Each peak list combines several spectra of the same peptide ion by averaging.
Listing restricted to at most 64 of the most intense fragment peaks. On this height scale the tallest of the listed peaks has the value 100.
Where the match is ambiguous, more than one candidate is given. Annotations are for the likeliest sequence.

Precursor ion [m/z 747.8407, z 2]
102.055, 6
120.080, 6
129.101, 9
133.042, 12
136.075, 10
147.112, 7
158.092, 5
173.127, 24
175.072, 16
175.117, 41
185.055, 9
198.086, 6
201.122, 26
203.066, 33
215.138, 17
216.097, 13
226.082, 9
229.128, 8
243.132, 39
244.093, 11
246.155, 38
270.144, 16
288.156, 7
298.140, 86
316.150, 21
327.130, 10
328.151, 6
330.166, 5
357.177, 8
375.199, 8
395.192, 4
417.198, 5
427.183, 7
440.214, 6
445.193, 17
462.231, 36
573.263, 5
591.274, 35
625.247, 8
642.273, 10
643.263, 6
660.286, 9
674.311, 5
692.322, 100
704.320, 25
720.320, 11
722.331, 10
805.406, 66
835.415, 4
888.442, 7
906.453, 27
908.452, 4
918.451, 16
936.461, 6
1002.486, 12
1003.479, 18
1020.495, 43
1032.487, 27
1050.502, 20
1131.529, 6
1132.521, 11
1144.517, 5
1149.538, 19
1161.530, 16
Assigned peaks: 175.117 = y1 | 246.155 = y2 | 375.199 = y3 | 462.231 = y4 | 591.274 = y5 | 692.322 = y6 | 805.406 = y7 | 203.066 = b2 | 316.150 = b3 | 445.193 = b4 | 158.092 = y1-NH3 | 229.128 = y2-NH3 | 573.263 = y5-H2O | 674.311 = y6-H2O | 1032.487 = y9-H2O | 1161.530 = y10-H2O | 185.055 = b2-H2O | 298.140 = b3-H2O | 427.183 = b4-H2O | 175.072 = a2 | 288.156 = a3 | 417.198 = a4 | 173.127 = int. SL-CO | 201.122 = int. SL | 215.138 = int. LT | 216.097 = int. EN-CO | 226.082 = int. EN-H2O | 243.132 = int. LE | 244.093 = int. EN | 330.166 = int. SLE | 357.177 = int. LEN | 102.055 = imm. E
Likeliest peptide: DSLENMLTESEAR
P(correct): 0.99
Intensity explained: 67%
Bonds covered: 10 of 12
Order taken from the database: D1-S2, N5-M6

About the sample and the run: The biological material was derived from Homo sapiens. Fragmentation | HCD.